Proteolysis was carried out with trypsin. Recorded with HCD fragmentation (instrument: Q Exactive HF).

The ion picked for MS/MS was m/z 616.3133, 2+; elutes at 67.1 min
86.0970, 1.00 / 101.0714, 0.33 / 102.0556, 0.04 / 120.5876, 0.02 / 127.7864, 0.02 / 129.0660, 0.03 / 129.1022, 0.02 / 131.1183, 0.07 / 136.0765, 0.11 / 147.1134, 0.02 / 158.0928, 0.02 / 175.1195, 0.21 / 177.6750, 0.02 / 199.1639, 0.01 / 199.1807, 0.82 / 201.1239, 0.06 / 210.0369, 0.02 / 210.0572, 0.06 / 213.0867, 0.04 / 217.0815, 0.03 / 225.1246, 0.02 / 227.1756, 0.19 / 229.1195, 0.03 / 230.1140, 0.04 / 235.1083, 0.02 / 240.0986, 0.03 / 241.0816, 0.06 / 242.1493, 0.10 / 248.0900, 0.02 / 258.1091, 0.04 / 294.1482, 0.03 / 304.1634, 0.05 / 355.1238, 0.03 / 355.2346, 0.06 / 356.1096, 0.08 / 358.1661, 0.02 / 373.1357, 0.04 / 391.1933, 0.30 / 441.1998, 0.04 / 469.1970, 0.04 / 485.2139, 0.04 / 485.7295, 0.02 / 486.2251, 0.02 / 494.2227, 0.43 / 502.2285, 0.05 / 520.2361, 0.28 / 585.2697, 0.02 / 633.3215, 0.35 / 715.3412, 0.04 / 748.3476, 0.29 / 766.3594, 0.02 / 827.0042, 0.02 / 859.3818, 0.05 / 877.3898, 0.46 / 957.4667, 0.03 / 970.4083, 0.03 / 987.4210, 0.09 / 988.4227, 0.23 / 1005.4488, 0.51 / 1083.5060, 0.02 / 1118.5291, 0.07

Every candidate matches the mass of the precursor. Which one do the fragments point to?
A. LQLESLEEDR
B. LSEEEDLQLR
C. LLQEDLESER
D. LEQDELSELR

C, that is, LLQEDLESER. The matched b and y ions number 6 for A, 3 for B, 11 for C and 3 for D.

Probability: 99%
Fragment assignments: [(86.10, "imm L/I"), (101.07, "imm Q"), (102.06, "imm E"), (158.09, "y1-17"), (175.12, "y1"), (199.18, "a2"), (201.12, "internal DL-28"), (217.08, "internal ES"), (227.18, "b2"), (229.12, "internal DL"), (230.11, "internal QE-28"), (240.10, "internal QE-18"), (242.15, "internal LQ"), (258.11, "internal QE"), (304.16, "y2"), (355.12, "internal QED-18"), (355.23, "b3"), (373.14, "internal QED"), (391.19, "y3"), (494.22, "y8-18(2+)"), (502.23, "y4-18"), (520.24, "y4"), (633.32, "y5"), (748.35, "y6"), (859.38, "y7-18"), (877.39, "y7"), (988.42, "y8-17"), (1005.45, "y8"), (1118.53, "y9")]